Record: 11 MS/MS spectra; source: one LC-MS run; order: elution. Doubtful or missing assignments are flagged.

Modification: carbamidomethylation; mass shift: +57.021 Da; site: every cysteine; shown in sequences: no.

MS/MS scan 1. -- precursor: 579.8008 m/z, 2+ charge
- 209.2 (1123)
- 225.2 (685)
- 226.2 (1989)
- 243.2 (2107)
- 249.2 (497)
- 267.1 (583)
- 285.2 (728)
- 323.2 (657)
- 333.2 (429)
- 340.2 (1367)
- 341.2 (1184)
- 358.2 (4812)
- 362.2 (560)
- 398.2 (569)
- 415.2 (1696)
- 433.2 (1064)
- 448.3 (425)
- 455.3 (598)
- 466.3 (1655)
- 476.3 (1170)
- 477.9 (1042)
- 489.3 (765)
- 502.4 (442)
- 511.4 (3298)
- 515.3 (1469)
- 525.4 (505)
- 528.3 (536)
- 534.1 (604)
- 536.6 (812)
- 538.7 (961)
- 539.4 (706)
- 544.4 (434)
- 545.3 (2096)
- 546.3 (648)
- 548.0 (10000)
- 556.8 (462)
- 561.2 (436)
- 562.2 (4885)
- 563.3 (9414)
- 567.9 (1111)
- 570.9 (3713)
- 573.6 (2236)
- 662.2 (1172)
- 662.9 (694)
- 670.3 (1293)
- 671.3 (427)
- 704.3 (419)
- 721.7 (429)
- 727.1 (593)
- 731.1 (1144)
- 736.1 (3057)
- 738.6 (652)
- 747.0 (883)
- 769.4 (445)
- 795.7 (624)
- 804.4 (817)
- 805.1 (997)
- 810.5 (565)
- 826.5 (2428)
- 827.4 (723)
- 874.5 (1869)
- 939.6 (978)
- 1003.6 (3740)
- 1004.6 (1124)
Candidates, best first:
* M(+15.99)GKGVSKAVEH, 90%
Formula: C48H83N15O16S; Theoretical neutral mass: 1157.5863 Da; Bond coverage: 7 of 10
Interpreted peaks:
- 267.1: y2-H2O
- 285.2: y2
- 333.2: b3
- 362.2: a4
- 455.3: y4
- 477.9: y9^2
- 489.3: b5
- 570.9: prec-H2O^2
- 670.3: y6
- 671.3: y6 M+1
- 704.3: b7
- 769.4: y7
- 826.5: y8
- 827.4: y8 M+1
- 874.5: b9
- 1003.6: b10
- 1004.6: b10 M+1

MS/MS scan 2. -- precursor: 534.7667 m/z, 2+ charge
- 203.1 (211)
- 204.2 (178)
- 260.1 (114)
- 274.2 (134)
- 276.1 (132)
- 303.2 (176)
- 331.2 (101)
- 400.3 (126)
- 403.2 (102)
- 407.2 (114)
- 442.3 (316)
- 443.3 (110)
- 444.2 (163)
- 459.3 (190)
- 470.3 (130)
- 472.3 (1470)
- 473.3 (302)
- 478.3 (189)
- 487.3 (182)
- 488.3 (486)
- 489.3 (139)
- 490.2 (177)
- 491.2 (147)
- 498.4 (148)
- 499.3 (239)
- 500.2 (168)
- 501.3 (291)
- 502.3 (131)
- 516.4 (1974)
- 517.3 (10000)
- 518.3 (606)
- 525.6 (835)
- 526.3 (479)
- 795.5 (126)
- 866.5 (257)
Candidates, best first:
* ICNVNHKPS, 90%
Formula: C44H73N15O14S; Theoretical neutral mass: 1067.5182 Da; Bond coverage: 1 of 8
Interpreted peaks:
- 203.1: y2
- 525.6: prec-H2O^2
- 866.5: b7

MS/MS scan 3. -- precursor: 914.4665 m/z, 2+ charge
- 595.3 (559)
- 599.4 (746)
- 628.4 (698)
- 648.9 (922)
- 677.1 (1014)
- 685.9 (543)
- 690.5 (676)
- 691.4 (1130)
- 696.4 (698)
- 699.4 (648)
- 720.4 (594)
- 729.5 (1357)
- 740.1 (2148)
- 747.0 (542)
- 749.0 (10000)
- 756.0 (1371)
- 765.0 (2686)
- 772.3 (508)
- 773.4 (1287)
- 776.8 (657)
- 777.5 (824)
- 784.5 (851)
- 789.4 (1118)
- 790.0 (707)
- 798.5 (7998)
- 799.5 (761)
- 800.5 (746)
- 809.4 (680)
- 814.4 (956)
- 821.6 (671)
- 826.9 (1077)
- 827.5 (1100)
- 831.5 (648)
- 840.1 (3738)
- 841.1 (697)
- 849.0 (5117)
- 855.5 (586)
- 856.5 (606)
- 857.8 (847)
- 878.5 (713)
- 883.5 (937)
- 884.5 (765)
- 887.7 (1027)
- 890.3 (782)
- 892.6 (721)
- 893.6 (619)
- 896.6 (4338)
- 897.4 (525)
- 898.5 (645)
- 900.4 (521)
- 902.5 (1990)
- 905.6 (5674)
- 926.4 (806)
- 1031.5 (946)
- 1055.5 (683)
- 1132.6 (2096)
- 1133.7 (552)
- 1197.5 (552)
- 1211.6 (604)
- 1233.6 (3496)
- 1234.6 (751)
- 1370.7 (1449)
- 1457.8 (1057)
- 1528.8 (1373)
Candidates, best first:
* WIASHTTEERGLN(+0.98)VTL, 98%
Formula: C80H126N22O27; Theoretical neutral mass: 1826.9163 Da; Bond coverage: 14 of 15
Interpreted peaks:
- 595.3: b5
- 599.4: y6-H2O
- 685.9: y12^2
- 691.4: b12^2
- 696.4: b6
- 729.5: y13^2
- 749.0: b13^2
- 756.0: y14-H2O^2
- 765.0: y14^2
- 773.4: y7
- 798.5: b14^2
- 821.6: y15^2
- 840.1: b15-H2O^2
- 849.0: b15^2
- 898.5: a8
- 902.5: y8
- 905.6: prec-H2O^2
- 926.4: b8
- 1031.5: y9
- 1055.5: b9
- 1132.6: y10
- 1133.7: y10 M+1
- 1211.6: b10
- 1233.6: y11
- 1234.6: y11 M+1
- 1370.7: y12
- 1457.8: y13
- 1528.8: y14

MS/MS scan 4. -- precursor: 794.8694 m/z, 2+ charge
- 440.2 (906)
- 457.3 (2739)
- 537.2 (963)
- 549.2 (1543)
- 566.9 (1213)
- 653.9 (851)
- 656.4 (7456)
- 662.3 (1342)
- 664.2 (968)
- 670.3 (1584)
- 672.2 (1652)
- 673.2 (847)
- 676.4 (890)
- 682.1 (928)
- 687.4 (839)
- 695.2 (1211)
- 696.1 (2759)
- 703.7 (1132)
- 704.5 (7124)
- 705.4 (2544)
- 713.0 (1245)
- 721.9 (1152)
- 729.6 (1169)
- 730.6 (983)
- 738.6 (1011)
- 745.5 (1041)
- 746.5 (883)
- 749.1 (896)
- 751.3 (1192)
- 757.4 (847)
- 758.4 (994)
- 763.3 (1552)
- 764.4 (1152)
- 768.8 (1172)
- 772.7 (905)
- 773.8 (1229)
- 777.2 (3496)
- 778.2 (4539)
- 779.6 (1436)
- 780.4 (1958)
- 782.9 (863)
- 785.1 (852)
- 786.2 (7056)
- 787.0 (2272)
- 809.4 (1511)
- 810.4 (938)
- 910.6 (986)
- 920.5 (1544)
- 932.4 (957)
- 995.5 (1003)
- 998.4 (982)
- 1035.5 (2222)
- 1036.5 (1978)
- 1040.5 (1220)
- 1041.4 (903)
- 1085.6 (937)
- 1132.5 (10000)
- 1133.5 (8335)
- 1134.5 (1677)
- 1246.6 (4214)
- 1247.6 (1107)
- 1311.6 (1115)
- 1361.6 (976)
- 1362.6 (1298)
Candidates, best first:
* INDNPPEFLHETY, 99%
Formula: C72H101N17O24; Theoretical neutral mass: 1587.7205 Da; Bond coverage: 8 of 12
Interpreted peaks:
- 440.2: b4-NH3
- 457.3: b4
- 537.2: b5-NH3
- 549.2: y4
- 566.9: y9^2
- 662.3: y5
- 704.5: b12^2
- 763.3: b7-NH3
- 780.4: b7
- 786.2: prec-H2O^2
- 809.4: y6
- 810.4: y6 M+1
- 920.5: y7-H2O
- 1035.5: y8
- 1040.5: b9
- 1041.4: b9 M+1
- 1132.5: y9
- 1133.5: y9 M+1
- 1246.6: y10
- 1247.6: y10 M+1
- 1361.6: y11

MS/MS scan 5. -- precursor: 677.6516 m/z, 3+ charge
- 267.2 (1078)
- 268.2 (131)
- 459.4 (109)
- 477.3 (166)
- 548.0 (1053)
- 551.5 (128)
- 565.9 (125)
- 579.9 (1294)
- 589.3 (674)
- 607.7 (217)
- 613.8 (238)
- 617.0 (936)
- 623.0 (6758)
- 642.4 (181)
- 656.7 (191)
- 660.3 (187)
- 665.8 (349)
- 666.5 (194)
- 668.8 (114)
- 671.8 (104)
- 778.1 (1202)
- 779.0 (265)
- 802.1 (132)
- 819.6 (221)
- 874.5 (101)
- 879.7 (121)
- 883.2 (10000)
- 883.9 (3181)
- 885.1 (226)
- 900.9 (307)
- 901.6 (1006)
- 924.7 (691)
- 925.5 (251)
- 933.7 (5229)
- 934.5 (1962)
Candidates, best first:
* ICIDKKCPDYTCPITF, 90%
Formula: C89H139N21O27S3; Theoretical neutral mass: 2029.9311 Da; Bond coverage: 4 of 15
Interpreted peaks:
- 267.2: y2
- 617.0: b15-H2O^3 or b15-NH3^3
- 623.0: b15^3
- 778.1: b12^2
- 883.2: b14^2
- 901.6: y7
- 933.7: b15^2

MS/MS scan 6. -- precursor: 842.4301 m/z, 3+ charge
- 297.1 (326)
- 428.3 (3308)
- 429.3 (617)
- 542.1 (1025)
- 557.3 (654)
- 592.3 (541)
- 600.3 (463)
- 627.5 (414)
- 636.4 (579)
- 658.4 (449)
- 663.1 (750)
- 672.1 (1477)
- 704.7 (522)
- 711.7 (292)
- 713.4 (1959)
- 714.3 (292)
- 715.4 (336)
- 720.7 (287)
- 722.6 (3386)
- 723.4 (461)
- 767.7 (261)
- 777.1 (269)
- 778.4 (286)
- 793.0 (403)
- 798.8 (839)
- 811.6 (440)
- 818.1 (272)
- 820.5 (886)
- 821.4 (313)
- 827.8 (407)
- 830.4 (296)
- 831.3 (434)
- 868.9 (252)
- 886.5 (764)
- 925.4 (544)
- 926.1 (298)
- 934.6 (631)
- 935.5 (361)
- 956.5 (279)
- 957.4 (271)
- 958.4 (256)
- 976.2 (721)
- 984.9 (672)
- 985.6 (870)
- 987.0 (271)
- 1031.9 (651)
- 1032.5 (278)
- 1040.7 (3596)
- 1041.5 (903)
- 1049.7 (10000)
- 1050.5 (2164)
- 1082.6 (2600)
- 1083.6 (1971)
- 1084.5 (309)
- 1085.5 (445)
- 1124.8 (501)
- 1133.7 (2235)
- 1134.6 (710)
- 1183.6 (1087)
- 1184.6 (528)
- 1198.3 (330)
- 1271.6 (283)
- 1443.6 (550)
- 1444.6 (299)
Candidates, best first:
* RADGTVN(+0.98)QIEGEATPVN(+0.98)LTEPAKL, 75%
* RADGTVNQ(+0.98)IEGEATPVN(+0.98)LTEPAKL, 20%
The peaks do not settle the modification site.
Interpreted peaks (best match):
- 428.3: y4
- 429.3: y4 M+1
- 542.1: y10^2
- 557.3: y5
- 592.3: y11^2
- 600.3: b6
- 636.4: b12^2
- 658.4: y6
- 672.1: b13^2
- 713.4: b14-H2O^2
- 715.4: b7
- 722.6: b14^2
- 798.8: b23^3
- 820.5: b16^2
- 868.9: b17-H2O^2
- 886.5: y8
- 934.6: b18^2
- 956.5: b9
- 985.6: y9
- 1040.7: b20-H2O^2
- 1049.7: b20^2
- 1082.6: y10
- 1083.6: y10 M+1
- 1085.5: b10
- 1133.7: b22^2
- 1183.6: y11
- 1184.6: y11 M+1
- 1271.6: b12
- 1443.6: b14
- 1444.6: b14 M+1

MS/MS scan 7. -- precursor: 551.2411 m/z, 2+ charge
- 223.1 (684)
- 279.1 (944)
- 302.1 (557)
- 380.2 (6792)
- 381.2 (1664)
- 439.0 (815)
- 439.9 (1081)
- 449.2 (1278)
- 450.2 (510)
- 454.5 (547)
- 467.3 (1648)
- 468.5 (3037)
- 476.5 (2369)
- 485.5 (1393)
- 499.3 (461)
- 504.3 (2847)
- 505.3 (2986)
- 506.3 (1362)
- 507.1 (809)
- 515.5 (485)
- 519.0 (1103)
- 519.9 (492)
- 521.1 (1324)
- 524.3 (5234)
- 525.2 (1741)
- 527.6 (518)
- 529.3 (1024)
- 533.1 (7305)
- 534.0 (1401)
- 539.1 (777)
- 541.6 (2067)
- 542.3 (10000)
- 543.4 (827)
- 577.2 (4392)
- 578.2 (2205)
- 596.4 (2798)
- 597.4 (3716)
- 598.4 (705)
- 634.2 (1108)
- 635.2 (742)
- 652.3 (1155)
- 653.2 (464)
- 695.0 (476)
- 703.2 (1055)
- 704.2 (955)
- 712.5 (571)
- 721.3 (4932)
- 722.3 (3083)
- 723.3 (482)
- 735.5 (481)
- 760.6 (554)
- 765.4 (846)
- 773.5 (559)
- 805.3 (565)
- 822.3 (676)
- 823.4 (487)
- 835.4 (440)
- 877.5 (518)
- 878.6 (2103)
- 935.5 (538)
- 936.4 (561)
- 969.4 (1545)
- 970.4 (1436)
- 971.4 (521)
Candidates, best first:
* WDFQGSTM(+15.99)L with an M+1 precursor, 99%
Formula: C49H69N11O16S; Theoretical neutral mass: 1099.4644 Da; Bond coverage: 7 of 8
Interpreted peaks:
- 279.1: y2
- 302.1: b2
- 380.2: y3
- 381.2: y3 M+1
- 449.2: b3
- 450.2: b3 M+1
- 467.3: y4
- 524.3: y5
- 525.2: y5 M+1
- 541.6: prec-H2O^2
- 577.2: b4
- 578.2: b4 M+1
- 652.3: y6
- 653.2: y6 M+1
- 703.2: b6-H2O
- 721.3: b6
- 805.3: b7-NH3
- 822.3: b7
- 969.4: b8

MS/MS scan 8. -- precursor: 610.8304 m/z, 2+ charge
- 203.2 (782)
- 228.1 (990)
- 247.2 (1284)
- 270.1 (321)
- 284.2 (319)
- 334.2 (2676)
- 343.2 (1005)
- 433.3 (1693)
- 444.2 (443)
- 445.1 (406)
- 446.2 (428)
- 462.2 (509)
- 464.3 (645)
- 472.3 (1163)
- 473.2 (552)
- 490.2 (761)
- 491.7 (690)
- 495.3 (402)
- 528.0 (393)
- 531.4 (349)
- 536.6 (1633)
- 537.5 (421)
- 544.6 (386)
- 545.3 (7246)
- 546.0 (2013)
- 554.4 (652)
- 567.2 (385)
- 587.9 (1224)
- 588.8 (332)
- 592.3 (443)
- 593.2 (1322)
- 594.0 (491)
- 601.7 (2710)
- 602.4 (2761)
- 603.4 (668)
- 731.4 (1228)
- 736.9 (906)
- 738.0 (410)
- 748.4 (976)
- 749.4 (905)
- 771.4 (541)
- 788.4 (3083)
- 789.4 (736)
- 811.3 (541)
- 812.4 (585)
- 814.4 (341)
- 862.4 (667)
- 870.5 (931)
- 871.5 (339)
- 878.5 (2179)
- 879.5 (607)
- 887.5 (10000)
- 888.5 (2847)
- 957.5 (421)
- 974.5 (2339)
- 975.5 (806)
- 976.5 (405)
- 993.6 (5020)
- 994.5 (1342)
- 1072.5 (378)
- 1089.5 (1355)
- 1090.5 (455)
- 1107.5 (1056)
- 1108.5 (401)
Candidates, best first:
* INDFKGLVSN(+0.98)L, 99%
Formula: C55H89N13O18; Theoretical neutral mass: 1219.6449 Da; Bond coverage: 8 of 10
Interpreted peaks:
- 228.1: b2
- 247.2: y2
- 334.2: y3
- 343.2: b3
- 433.3: y4
- 462.2: a4
- 472.3: b4-H2O
- 490.2: b4
- 545.3: b10^2 or y10-H2O^2
- 554.4: y10^2
- 601.7: prec-H2O^2
- 731.4: y7
- 771.4: b7-NH3
- 788.4: b7
- 789.4: b7 M+1
- 870.5: b8-NH3
- 871.5: b8-NH3 M+1
- 878.5: y8
- 879.5: y8 M+1
- 887.5: b8
- 888.5: b8 M+1
- 957.5: b9-NH3
- 974.5: b9
- 993.6: y9
- 994.5: y9 M+1
- 1072.5: b10-NH3
- 1089.5: b10
- 1107.5: y10
- 1108.5: y10 M+1

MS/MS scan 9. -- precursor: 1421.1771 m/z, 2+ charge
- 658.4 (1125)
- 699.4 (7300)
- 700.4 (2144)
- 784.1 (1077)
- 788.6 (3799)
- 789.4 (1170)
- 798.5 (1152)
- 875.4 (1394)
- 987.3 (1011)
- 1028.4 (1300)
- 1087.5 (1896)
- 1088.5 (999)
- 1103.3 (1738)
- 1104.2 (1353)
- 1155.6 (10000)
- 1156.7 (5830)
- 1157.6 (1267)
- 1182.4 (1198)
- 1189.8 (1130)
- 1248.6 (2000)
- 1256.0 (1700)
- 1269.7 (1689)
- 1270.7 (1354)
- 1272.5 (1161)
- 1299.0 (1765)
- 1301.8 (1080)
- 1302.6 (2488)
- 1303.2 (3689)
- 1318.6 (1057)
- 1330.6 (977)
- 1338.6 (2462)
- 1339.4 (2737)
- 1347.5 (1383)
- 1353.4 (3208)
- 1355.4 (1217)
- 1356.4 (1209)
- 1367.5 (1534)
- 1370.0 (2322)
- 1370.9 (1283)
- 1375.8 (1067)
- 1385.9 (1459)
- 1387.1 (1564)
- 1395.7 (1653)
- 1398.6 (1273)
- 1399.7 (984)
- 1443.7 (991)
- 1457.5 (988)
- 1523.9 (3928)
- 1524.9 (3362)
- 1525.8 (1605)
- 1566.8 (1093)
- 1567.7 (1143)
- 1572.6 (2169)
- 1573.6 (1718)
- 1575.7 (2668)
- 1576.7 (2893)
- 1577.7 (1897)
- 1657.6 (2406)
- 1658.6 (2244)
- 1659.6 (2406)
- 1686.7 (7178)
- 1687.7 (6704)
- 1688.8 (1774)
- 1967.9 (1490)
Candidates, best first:
* IRGSEDGCPN(+0.98)NELENPPYVPGVVGGTL, 80%
* IRGSEDGCPNN(+0.98)ELENPPYVPGVVGGTL, 10%
The peaks do not settle the modification site.
Interpreted peaks (best match):
- 658.4: b6
- 699.4: y8
- 700.4: y8 M+1
- 798.5: y9
- 875.4: b8
- 1087.5: b10
- 1088.5: b10 M+1
- 1155.6: y12
- 1156.7: y12 M+1
- 1269.7: y13
- 1270.7: y13 M+1
- 1302.6: a12
- 1330.6: b12
- 1398.6: y14
- 1399.7: y14 M+1
- 1443.7: b13
- 1572.6: b14
- 1573.6: b14 M+1
- 1686.7: b15
- 1687.7: b15 M+1

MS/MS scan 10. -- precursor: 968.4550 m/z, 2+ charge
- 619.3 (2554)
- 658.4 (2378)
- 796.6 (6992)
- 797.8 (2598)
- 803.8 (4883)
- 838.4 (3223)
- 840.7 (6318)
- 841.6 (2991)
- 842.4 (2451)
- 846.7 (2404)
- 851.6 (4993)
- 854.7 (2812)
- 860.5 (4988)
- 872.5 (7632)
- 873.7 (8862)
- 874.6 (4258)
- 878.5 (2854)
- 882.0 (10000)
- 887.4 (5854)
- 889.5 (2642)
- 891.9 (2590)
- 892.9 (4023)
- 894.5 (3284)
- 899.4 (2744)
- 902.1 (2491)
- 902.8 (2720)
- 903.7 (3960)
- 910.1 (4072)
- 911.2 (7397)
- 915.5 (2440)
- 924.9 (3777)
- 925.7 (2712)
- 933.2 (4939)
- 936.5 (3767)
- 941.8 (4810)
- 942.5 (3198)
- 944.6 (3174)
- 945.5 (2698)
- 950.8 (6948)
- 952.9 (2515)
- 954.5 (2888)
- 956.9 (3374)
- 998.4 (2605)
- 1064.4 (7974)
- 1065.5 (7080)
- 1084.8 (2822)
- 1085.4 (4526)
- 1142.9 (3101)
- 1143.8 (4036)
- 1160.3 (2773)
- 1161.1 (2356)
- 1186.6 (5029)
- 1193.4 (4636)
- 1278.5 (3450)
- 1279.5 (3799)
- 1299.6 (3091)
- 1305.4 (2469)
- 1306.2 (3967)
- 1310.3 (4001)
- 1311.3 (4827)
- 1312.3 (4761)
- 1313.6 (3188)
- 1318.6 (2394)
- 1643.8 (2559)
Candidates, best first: unknown

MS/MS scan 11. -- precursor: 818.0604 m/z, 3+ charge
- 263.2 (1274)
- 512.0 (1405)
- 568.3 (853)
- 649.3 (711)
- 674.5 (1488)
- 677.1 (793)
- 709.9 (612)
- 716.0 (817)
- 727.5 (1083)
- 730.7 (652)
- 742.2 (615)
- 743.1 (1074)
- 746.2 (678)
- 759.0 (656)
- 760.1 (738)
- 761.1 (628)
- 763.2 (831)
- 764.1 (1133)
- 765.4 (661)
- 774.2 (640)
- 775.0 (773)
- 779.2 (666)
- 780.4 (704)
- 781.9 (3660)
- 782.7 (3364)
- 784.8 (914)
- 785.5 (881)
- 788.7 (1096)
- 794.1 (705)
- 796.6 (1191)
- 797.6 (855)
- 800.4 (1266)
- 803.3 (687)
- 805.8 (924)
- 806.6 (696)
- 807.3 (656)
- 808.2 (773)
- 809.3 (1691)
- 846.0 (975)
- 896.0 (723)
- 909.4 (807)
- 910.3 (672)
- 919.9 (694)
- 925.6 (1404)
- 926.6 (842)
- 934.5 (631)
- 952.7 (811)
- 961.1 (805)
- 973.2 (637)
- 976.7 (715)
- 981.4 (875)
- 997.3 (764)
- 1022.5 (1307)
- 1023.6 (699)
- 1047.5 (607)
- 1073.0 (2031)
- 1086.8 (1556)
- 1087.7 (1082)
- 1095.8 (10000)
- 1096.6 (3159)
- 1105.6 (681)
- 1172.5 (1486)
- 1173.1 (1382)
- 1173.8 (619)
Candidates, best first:
* N(+0.98)RAPQPDELPEVDNLTLDGNPF, 70%
* NRAPQ(+0.98)PDELPEVDNLTLDGNPF, 15%
The peaks do not settle the modification site.
Interpreted peaks (best match):
- 263.2: y2
- 512.0: b9^2
- 568.3: b5
- 674.5: b12^2
- 763.2: y7
- 780.4: b7
- 788.7: b14^2
- 896.0: b16^2
- 909.4: b8
- 952.7: b17^2
- 1022.5: b9
- 1023.6: b9 M+1
- 1095.8: b20^2
- 1105.6: y10

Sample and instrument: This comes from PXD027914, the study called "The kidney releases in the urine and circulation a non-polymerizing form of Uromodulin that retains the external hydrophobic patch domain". Organism: Homo sapiens. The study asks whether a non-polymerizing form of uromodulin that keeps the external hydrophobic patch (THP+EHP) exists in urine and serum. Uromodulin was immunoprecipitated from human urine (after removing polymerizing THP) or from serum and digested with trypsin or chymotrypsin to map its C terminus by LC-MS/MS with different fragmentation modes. Sample details: method: Orbitrap Fusion Lumos, chymotrypsin digest, CID. The proteins had been digested by chymotrypsin. MS/MS fragmentation: CID. MS2 resolution: low (0.5 m/z tolerance).